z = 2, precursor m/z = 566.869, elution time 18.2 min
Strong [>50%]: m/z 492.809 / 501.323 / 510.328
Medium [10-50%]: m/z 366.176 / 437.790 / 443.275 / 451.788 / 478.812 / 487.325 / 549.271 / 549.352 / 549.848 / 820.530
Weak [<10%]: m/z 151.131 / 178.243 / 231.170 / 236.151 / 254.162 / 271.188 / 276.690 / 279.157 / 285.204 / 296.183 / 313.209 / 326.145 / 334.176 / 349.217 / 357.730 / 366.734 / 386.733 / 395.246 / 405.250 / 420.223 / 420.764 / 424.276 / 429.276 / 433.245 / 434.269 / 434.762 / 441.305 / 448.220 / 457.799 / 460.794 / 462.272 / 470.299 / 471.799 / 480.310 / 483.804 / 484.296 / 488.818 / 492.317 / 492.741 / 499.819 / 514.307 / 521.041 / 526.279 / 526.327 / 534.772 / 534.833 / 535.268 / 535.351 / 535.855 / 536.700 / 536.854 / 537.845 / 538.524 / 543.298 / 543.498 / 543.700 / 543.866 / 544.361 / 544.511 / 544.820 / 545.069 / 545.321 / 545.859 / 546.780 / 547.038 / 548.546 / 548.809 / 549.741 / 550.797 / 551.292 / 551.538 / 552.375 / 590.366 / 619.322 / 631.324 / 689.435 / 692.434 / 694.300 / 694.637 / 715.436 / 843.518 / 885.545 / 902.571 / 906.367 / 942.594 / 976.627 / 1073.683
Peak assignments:
y2 +VL 231.170
y6 692.434
y7 +K 820.530
y8 +R 976.627
y8++ 488.818
b2 +RR 313.209
b3 +K 441.305
b4++ +K 285.204
b5++ +Y 366.734
b6++ +G 395.246
b7 +I 902.571
b7++ 451.788
b8++ +V 501.323
y8-NH3++ 480.310
b2-NH3 296.183
b3-NH3 424.276
b4-NH3 552.375
b4-NH3++ 276.690
b5-NH3 715.436
b5-H2O++ 357.730
b6-NH3++ 386.733
b7-NH3 885.545
b7-NH3++ 443.275
b8-H2O++ 492.317
b8-NH3++ 492.809
int. YGI 334.176
int. YGIV 433.245
int. KYGI 462.272
Leading candidate: RRKKYGIVL
ID confidence: 0.99
Alternatives: none
Modifications: none
Calculated mass: 1131.7240 Da
Cleavages seen: 8 of 8
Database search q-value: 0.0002
Protein's organism: Homo sapiens
Observed mass: 1131.723 Da

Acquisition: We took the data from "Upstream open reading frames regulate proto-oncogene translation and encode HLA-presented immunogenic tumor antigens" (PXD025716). The biological source of the sample is Homo sapiens. Experimental condition: material: CD34-enriched hematopoietic progenitor cells from mobilized blood; clinical group: benign (no hematological malignancy); extract: HLA class I peptides (W6/32 immunoaffinity); method: nano-LC-MS/MS, Orbitrap Fusion Lumos, CID, positive. Prep note: protease digestion skipped. MS2 fragmentation method: CID.